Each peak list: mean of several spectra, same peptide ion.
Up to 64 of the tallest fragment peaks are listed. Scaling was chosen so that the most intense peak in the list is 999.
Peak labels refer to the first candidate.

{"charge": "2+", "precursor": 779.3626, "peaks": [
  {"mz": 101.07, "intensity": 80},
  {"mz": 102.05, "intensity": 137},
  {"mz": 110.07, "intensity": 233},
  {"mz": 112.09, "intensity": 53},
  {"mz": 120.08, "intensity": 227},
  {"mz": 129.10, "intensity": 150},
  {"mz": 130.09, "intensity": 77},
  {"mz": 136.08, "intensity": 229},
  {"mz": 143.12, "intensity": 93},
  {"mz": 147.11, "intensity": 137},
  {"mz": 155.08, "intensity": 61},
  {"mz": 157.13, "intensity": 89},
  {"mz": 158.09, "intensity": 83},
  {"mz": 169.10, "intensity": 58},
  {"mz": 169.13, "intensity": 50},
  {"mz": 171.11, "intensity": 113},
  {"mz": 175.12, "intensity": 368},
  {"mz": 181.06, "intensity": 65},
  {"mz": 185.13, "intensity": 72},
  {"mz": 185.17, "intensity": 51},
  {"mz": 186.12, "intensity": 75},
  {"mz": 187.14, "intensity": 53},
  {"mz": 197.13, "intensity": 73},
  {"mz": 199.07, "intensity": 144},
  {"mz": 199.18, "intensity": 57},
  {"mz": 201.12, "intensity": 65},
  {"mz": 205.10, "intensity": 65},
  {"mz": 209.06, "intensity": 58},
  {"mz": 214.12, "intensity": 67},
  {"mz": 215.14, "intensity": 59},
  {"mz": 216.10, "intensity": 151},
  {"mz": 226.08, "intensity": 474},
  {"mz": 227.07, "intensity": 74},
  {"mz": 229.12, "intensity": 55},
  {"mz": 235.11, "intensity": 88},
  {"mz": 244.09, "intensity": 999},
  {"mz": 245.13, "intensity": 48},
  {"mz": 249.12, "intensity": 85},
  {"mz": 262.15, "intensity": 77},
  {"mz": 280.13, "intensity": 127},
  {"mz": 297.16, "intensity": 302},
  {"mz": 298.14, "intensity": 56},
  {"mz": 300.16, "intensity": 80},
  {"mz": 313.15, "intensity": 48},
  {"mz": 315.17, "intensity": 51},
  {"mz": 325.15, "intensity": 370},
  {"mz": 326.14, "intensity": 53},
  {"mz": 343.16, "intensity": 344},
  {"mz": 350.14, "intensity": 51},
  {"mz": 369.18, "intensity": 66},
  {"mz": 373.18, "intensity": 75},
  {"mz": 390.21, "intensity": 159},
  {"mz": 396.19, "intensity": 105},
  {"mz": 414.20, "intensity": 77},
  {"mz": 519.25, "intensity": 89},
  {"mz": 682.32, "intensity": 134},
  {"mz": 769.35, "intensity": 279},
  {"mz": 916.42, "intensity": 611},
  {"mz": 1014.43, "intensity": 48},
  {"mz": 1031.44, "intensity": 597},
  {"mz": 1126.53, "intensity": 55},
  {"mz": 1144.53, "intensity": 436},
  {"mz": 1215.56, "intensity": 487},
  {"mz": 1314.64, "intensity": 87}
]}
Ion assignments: 101.07 -> imm(Q) | 102.05 -> a1 | 112.09 -> imm(R-NH3) | 120.08 -> imm(F) | 136.08 -> imm(Y) | 143.12 -> VA-CO internal | 157.13 -> AL-CO internal | 158.09 -> y1-NH3 | 171.11 -> VA internal | 175.12 -> y1 | 185.13 -> AL internal | 186.12 -> NV-CO internal | 201.12 -> LD-CO internal | 214.12 -> NV internal | 216.10 -> a2 | 226.08 -> b2-H2O | 227.07 -> b2-NH3 | 229.12 -> LD internal | 235.11 -> FS internal | 244.09 -> b2 | 245.13 -> y2-NH3 | 262.15 -> y2 | 300.16 -> ALD internal | 315.17 -> a3 | 325.15 -> b3-H2O | 326.14 -> b3-NH3 | 343.16 -> b3 | 350.14 -> DFS internal | 373.18 -> y3-NH3 | 390.21 -> y3 | 396.19 -> b4-H2O | 414.20 -> b4 | 519.25 -> y4 | 682.32 -> y5 | 769.35 -> y6 | 916.42 -> y7 | 1031.44 -> y8 | 1126.53 -> y9-H2O | 1144.53 -> y9 | 1215.56 -> y10 | 1314.64 -> y11
Suggested sequence: ENVALDFSYEQSR
ID confidence: almost certain
Calculated mass: 1556.7107 Da
Intensity explained: 79%
Bond coverage: 11 of 12
Taxon: Escherichia coli
Order not fixed by the main ion series: E1-N2

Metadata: In terms of species, the sample is from Escherichia coli. Fragmentation used: HCD.